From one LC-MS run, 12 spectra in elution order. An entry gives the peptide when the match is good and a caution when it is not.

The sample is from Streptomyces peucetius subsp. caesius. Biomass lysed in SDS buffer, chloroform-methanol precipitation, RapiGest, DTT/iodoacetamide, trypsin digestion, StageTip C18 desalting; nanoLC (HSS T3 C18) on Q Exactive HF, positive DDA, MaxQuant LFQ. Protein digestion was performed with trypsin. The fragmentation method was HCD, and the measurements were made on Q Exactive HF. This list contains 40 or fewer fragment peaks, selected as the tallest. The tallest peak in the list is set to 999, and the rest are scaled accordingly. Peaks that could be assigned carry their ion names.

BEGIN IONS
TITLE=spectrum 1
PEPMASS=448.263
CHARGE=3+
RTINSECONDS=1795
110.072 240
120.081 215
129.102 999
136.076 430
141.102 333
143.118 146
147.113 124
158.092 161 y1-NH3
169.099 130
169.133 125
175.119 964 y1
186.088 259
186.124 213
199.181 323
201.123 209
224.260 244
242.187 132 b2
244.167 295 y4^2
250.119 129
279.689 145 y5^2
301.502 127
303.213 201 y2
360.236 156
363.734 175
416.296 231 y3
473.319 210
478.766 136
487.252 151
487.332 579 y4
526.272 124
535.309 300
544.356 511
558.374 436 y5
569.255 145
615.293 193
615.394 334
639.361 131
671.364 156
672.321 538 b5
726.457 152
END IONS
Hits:
* KLEE[Carbamidomethyl]DLAAIKR - very weak
* KLE[Carbamidomethyl]EDLAAIKR - very weak
* KLEED[Carbamidomethyl]LAAIKR - very weak
* K[Carbamidomethyl]LEEDLAAIKR - very weak

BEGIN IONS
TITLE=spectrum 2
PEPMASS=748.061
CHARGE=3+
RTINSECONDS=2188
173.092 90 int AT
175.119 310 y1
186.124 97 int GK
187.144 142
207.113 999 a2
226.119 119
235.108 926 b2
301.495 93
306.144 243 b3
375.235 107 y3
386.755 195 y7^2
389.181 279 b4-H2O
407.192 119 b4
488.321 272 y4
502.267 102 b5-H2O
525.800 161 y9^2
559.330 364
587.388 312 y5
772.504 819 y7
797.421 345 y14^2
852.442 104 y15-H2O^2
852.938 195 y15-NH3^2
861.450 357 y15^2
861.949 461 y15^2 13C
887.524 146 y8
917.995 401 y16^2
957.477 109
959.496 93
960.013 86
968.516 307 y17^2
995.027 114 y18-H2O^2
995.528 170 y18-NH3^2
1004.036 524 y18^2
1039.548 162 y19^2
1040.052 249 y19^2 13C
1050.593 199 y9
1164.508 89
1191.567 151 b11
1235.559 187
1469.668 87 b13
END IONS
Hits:
* YAATIQSQRGDYN[Deamidated]GKVLSIR at M+1 - strong
Matched intensity: 88% | From protein: Transcriptional regulator BldD (bldD, A0ABY6I274) | Taxon: Streptomyces peucetius | Order not shown by the fragments: S7-D11, G14-K15, S18-I19

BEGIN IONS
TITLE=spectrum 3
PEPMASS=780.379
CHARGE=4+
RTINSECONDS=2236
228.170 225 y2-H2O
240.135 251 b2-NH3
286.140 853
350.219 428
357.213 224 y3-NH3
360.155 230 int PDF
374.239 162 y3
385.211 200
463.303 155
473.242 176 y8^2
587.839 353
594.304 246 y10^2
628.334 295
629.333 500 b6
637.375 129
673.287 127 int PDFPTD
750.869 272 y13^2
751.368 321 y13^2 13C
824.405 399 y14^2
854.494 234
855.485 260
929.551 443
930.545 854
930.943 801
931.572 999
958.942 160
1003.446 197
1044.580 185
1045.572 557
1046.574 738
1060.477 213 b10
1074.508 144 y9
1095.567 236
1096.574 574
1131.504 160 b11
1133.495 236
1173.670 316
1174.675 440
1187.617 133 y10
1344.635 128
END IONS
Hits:
* K[Carbamidomethyl]ATGVDC[Carbamidomethyl]VGDAKPDFPTDLEARDNDQVK - very weak
* [Carbamidomethyl]-KATGVDC[Carbamidomethyl]VGDAKPDFPTDLEARDNDQVK - very weak

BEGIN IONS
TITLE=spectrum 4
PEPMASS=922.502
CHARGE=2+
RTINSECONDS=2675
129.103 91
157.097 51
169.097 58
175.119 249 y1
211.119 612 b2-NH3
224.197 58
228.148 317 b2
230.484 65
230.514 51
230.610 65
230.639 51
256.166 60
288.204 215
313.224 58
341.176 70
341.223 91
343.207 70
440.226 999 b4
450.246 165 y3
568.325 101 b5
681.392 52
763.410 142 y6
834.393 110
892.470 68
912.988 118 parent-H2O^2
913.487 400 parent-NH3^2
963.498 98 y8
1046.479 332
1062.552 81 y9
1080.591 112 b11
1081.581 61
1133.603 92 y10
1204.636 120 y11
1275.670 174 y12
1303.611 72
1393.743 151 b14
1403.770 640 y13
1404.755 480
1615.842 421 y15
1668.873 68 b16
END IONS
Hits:
* ARPDKAAAVAELAEQFR at M+1 - very strong
Matched intensity: 69% | Order not shown by the fragments: A1-R2, P3-D4, A10-E11, L12-E14, Q15-F16

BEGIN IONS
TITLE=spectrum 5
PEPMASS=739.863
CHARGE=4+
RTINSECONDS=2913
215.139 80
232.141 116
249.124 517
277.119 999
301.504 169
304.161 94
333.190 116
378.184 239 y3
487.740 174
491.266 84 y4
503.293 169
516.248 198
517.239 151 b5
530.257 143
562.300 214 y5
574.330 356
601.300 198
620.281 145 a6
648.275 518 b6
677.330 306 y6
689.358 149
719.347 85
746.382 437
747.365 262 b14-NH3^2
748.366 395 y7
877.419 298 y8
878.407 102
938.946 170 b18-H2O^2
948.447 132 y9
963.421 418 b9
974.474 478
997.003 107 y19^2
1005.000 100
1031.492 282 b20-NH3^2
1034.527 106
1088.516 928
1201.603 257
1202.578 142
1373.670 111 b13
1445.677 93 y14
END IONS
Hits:
* RSESGMVTDPITVHPDATLAEADALC[Carbamidomethyl]AK at M+1 - moderate
* RSESGMVTDPITVHPDATLAEADAIC[Carbamidomethyl]AK at M+1 - very weak

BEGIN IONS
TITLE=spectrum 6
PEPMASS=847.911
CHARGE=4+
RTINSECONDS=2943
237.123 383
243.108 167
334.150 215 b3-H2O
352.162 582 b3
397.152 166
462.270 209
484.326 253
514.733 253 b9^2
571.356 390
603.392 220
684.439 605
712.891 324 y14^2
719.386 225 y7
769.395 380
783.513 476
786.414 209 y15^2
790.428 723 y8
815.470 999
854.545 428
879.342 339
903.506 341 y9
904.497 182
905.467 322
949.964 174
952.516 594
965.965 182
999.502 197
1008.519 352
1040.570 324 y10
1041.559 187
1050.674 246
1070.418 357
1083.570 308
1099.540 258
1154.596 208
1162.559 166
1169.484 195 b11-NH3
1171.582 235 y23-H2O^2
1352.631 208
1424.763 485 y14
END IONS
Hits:
* DVHPNDHVNASQSSNDVFPSSIHIAATAAVMR at M+1 - moderate
* DVHPNDHVNASQSSN[Deamidated]DVFPSSIHIAATAAVMR - very weak

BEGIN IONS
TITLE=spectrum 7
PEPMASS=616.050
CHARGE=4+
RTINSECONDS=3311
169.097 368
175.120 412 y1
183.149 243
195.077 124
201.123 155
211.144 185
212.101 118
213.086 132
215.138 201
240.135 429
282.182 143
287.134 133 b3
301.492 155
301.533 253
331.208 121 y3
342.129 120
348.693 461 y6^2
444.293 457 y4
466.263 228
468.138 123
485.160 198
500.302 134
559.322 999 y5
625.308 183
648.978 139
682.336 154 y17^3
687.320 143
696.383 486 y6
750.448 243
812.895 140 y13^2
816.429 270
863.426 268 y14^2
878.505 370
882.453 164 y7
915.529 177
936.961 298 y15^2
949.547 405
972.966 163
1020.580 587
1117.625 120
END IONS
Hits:
* TGQETAFTEGRDVWWHDIVGR at M+1 - very strong
Matched intensity: 40% | From protein: Acetyl-coenzyme A synthetase (acs, A0ABY6I953) | Taxon: Streptomyces peucetius | Order not shown by the fragments: T1-Q3, T5-A6, E9-W14, V19-G20

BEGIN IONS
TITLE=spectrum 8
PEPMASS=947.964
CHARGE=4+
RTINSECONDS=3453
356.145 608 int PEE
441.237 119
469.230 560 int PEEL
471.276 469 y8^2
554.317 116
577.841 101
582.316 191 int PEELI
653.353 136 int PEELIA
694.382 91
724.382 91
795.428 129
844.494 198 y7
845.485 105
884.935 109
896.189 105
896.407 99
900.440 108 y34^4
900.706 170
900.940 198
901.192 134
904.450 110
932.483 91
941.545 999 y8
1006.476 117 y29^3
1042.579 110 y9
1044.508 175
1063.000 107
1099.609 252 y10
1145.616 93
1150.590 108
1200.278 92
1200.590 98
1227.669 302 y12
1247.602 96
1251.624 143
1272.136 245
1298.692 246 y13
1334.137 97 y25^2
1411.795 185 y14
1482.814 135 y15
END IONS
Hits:
* TSPEELIAAAHSSC[Carbamidomethyl]FNM[Oxidation]AFSHALAGAGTPPTRLETK at M+2 - strong
Matched intensity: 62% | Order not shown by the fragments: T1-S2, P3-I7, A8-H11, S12-H21, G25-A26, P30-K36

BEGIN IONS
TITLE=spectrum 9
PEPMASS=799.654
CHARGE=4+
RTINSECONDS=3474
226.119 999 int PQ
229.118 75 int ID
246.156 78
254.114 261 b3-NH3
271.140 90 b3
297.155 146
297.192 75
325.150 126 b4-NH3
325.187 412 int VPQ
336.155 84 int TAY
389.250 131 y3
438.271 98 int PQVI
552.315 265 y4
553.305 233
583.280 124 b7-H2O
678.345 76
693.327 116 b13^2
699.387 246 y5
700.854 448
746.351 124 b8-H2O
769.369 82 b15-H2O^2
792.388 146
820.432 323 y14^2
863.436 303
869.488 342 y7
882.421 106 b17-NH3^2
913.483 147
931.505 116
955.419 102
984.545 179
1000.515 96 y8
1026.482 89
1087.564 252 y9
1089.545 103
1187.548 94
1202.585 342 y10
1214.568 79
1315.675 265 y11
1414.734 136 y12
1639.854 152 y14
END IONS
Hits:
* QAAASTAYNDKTYAVPQVIDSMGIFYNKK at M+1 - strong
Matched intensity: 68% | Order not shown by the fragments: Q1-A3, A4-Y13, A14-V15, P16-Q17, G23-I24, N27-K29

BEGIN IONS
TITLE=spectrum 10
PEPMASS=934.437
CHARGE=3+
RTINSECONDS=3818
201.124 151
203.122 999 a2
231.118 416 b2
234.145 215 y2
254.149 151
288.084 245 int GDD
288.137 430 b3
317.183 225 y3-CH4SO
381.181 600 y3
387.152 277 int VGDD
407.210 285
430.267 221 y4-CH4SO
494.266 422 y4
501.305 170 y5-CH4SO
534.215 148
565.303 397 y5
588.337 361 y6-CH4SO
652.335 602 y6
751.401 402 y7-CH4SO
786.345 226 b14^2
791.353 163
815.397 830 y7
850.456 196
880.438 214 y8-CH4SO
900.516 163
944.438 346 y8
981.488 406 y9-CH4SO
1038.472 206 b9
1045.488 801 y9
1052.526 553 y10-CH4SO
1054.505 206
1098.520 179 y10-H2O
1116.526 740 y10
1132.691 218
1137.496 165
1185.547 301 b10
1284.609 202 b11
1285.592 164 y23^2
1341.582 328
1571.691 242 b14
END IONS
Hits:
* VMGFTNMKEFVGDDIATEYSALM[Oxidation]SK at M+1 - very strong
Matched intensity: 84% | From protein: 4-hydroxyphenylpyruvate dioxygenase (hppD, A0ABY6I8Q6) | Taxon: Streptomyces peucetius | Order not shown by the fragments: V1-M2, F4-E9, G12-D14, S24-K25

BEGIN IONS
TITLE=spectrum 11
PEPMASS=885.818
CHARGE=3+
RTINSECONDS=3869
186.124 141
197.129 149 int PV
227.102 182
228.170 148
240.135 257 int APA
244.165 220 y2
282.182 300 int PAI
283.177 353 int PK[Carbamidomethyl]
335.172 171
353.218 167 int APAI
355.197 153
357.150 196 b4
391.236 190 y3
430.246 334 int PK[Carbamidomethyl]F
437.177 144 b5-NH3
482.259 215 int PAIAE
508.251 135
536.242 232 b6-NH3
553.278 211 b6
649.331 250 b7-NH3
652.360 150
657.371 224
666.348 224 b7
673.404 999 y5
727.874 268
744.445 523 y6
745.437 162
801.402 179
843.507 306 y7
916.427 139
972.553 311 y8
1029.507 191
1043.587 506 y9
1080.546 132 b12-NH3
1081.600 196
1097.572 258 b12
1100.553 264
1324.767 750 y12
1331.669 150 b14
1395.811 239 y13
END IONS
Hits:
* AGNNPVIGVGFAYAPAIAEVAPK[Carbamidomethyl]FPK - moderate

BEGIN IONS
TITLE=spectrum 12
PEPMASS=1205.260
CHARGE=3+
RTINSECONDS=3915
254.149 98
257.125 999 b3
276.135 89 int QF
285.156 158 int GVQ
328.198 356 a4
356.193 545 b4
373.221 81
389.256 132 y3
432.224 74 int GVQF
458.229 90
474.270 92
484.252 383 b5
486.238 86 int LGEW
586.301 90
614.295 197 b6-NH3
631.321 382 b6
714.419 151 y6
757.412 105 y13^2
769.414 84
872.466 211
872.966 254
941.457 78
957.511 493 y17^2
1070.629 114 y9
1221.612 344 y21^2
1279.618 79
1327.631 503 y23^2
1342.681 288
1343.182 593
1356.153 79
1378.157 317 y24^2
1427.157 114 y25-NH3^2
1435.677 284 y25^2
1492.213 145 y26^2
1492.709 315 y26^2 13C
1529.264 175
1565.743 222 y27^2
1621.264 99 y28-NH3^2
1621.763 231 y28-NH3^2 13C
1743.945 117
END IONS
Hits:
* [Carbamidomethyl]-AAGVQFLDTPDSYYDTLGEWAGETRVPVETLR - weak